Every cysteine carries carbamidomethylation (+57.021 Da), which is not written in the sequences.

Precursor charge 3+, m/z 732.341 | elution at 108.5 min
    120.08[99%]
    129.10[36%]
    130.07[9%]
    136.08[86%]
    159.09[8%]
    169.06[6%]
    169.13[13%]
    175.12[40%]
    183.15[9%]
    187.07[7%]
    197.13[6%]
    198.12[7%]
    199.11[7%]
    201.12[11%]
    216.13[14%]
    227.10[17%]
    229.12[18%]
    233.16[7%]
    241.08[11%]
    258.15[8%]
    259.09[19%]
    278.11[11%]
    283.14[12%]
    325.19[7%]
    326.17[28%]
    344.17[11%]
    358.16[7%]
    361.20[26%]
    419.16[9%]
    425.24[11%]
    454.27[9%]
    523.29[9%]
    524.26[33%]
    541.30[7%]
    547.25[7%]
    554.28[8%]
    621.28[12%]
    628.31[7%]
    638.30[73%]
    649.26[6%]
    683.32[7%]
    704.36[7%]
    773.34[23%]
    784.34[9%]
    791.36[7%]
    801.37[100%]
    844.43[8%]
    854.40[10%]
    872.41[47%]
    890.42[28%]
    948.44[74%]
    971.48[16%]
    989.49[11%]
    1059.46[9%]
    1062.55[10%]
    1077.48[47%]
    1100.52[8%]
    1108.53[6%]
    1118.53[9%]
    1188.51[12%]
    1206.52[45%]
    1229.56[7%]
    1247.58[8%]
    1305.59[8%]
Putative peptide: EGYSKPEVVEEFYNYWR
Conf.: very strong, 99%
Elemental formula: C103H139N23O31 | Explained intensity: 86% | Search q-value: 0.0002 | Measured neutral mass: 2194.001 Da
Assignments:
- y5, 801.37
- immonium F, 120.08
- immonium Y, 136.08
- y6, 948.44
- y4, 638.30
- y7, 1077.48
- b8-H2O, 872.41
- y8, 1206.52
- y1, 175.12
- y3, 524.26
- b8, 890.42
- PEV internal, 326.17
- y2, 361.20
- b7-H2O, 773.34
- EE internal, 259.09
- EV internal, 229.12
- PE internal, 227.10
- b9-H2O, 971.48
- SK internal, 216.13
- y8-H2O, 1188.51
- y4-NH3, 621.28
- EE-H2O internal, 241.08
- b9, 989.49
- YN internal, 278.11
- PEVV internal, 425.24
- EV-CO internal, 201.12
- y2-NH3, 344.17
- KPEV internal, 454.27
- b10, 1118.53
- y7-H2O, 1059.46
- y5-NH3, 784.34
- b4-H2O, 419.16
- b11, 1247.58
- PEVVE internal, 554.28
- y9, 1305.59
- immonium W, 159.09
- b10-H2O, 1100.52
- SK-H2O internal, 198.12
- b5-H2O, 547.25
- PE-CO internal, 199.11
- b2, 187.07
- PEVVEE internal, 683.32
- b11-H2O, 1229.56
- b7, 791.36
- VEE internal, 358.16
- b2-H2O, 169.06

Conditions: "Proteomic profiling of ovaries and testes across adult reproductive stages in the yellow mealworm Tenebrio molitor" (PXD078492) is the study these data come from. Organism: Tenebrio molitor. Sample conditions: material: ovary; time: 1 days post-eclosion. Protease for the digest: trypsin. Which instrument and fragmentation? Q Exactive HF and HCD.